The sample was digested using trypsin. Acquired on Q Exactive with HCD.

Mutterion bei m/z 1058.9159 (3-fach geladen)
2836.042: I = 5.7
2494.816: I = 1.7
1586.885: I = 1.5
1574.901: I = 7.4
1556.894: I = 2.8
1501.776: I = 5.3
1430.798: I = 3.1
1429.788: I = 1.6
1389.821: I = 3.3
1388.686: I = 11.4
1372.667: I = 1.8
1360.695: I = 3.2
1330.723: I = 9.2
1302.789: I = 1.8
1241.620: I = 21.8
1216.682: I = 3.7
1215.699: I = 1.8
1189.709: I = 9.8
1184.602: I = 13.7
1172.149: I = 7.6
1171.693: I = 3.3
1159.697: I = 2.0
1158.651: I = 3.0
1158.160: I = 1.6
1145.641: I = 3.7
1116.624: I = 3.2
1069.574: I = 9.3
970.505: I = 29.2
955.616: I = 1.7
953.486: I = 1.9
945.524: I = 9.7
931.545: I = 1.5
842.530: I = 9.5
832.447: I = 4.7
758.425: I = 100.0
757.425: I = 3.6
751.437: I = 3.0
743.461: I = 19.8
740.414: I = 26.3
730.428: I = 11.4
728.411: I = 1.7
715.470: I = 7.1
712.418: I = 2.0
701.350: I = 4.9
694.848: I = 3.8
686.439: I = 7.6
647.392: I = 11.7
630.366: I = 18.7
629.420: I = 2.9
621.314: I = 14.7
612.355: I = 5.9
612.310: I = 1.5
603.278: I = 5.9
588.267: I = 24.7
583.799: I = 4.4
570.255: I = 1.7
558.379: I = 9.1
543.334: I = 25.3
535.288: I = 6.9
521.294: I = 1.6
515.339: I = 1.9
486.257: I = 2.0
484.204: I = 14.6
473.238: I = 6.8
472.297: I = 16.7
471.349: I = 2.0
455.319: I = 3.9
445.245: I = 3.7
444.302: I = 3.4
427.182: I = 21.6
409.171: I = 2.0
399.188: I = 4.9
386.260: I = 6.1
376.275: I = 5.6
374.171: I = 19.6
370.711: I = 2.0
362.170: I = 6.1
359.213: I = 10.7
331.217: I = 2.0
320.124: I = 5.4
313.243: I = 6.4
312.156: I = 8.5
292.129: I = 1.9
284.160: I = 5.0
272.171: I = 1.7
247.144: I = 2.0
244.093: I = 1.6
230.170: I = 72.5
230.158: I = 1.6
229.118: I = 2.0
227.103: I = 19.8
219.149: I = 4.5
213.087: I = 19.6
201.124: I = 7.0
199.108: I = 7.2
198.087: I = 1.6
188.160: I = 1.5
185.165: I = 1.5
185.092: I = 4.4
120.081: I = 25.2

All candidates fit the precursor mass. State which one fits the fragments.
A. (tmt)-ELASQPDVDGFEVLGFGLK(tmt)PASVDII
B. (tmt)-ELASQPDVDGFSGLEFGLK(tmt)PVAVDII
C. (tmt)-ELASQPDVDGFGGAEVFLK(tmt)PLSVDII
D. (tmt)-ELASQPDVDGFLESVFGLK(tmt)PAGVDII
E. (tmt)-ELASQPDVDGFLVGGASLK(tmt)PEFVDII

E, sequence (tmt)-ELASQPDVDGFLVGGASLK(tmt)PEFVDII. Per candidate, the matched b and y ions number 10 for A, 10 for B, 10 for C, 11 for D and 17 for E.

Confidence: 99%
Peak annotations: immonium F 120.081, internal PD-CO 185.092, internal PE-CO 199.108, internal SL 201.124, internal PD 213.087, internal FV-CO 219.149, internal PE 227.103, internal DI 229.118, whole tag 230.170, internal FV 247.144, internal PDV 312.156, internal DGF 320.124, a1 331.217, b1 359.213, internal FVD 362.170, internal PEF 374.171, internal PDVD 427.182, a2 444.302, internal K(tmt)P 455.319, internal LK(tmt) 471.349, b2 472.297, internal PEFV 473.238, internal PDVDG 484.204, a3 515.339, b3 543.334, internal SLK(tmt) 558.379, internal PEFVD 588.267, b4-H2O 612.355, internal ASLK(tmt) 629.420, b4 630.366, internal PEFVDI 701.350, a5 730.428, b5-H2O 740.414, b5 758.425, y7 832.447, b7-NH3 953.486, b7 970.505, b8 1069.574, y8-H2O 1171.693, b19++ 1172.149, b9 1184.602, y8 1189.709, b10 1241.620, y9 1302.789, a11 1360.695, b11 1388.686, y10 1389.821, b12 1501.776, y13-H2O 1556.894, y13 1574.901